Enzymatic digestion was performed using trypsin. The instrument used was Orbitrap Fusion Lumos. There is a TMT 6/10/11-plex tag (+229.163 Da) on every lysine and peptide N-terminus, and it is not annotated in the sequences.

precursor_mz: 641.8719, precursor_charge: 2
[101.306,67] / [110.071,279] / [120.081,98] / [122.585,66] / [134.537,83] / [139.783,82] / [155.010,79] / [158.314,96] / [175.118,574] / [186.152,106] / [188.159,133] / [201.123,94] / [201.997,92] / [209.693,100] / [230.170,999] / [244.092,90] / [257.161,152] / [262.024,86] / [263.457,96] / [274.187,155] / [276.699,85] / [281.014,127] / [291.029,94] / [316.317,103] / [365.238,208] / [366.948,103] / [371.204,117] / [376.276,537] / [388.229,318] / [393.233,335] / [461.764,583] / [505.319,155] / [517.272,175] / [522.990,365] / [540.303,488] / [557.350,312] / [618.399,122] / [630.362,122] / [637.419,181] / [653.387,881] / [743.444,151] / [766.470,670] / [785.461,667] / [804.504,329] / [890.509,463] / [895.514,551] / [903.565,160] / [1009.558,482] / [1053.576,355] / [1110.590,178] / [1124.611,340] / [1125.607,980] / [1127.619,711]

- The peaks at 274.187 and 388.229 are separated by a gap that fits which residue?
  A gap of 114.042 fits asparagine (N), residue mass 114.043.

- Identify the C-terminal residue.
  R = arginine.

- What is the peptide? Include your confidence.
  - YFLLENVR 99%

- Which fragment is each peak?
  120.081 [imm(F)], 175.118 [y1], 230.170 [cleaved tag], 257.161 [y2-NH3], 274.187 [y2], 365.238 [a1], 371.204 [y3-NH3], 388.229 [y3], 393.233 [b1], 517.272 [y4], 540.303 [b2], 630.362 [y5], 653.387 [b3], 743.444 [y6], 766.470 [b4], 890.509 [y7], 895.514 [b5], 1009.558 [b6]